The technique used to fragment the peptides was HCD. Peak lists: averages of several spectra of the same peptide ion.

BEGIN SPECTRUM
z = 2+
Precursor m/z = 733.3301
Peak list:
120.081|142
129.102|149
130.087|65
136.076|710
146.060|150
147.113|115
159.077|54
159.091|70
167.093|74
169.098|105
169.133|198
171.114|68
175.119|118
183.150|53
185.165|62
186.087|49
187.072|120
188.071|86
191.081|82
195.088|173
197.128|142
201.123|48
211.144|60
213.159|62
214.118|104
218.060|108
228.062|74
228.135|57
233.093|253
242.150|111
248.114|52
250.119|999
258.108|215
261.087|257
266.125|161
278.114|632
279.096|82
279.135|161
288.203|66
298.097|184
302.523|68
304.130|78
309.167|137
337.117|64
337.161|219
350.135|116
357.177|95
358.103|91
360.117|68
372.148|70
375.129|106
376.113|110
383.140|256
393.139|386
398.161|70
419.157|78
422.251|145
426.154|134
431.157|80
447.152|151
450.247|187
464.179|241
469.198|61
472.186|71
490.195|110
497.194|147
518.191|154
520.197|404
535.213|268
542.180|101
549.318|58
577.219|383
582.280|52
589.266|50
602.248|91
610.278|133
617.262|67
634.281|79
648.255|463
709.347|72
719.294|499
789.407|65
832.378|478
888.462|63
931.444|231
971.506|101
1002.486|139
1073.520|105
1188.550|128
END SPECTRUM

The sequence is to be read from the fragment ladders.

The precursor at m/z 733.3301 with charge 2+ has a neutral mass of 1464.646 Da.

Starting from water plus a proton (19.018), the y series reads from the C-terminus:
y? 383.140: +364.122 = a gap, left open
y? 520.197: +137.057 = H
y? 577.219: +57.022 = G
y? 648.255: +71.036 = A
y? 719.294: +71.039 = A
y? 832.378: +113.084 = L/I
y? 931.444: +99.066 = V
y? 1002.486: +71.042 = A
y? 1073.520: +71.034 = A
y? 1188.550: +115.030 = D
Taking the last y ion from MH+ leaves 277.10 = a gap that fits N + Y (order open)

b series | from N-terminus | start H+ (1.007):
b2 278.114: +277.107 = a gap that fits N + Y (order open)
b3 393.139: +115.025 = D
b4 464.179: +71.040 = A
b5 535.213: +71.034 = A
b6 634.281: +99.068 = V

Combined: [277.107]DAAVLAAGH[364.122]. These steps give only the mass of each gap. I and L are not distinguished.

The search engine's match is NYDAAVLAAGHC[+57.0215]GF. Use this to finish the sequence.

277.107: NY, 277.106 by calculation
364.122: C[+57.0215]GF, 364.121 by calculation
Peptide mass: 1464.646 Da (calculated).

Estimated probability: 99%
Explained peaks: 250.119 a2; 136.076 Y immonium; 278.114 b2; 719.294 y7; 832.378 y8; 648.255 y6; 520.197 y4; 393.139 b3; 577.219 y5; 535.213 b5; 261.087 b2-NH3; 383.140 y3; 464.179 b4; 931.444 y9; 337.161 internal AAGH; 258.108 internal DAA; 298.097 internal HC[+57.0215]; 195.088 internal GH; 266.125 internal AGH; 518.191 b5-NH3; 447.152 b4-NH3; 120.081 F immonium; 1002.486 y10; 426.154 internal AGHC[+57.0215]; 1188.550 y12; 187.072 internal DA; 350.135 internal YDA; 242.150 internal AAV; 376.113 b3-NH3; 218.060 internal C[+57.0215]G; 375.129 b3-H2O; 1073.520 y11; 357.177 internal DAAV; 279.096 internal YD; 634.281 b6; 167.093 internal GH-CO; 171.114 internal AV; 617.262 b6-NH3; 185.165 internal VL-CO; 213.159 internal VL; 159.077 internal DA-CO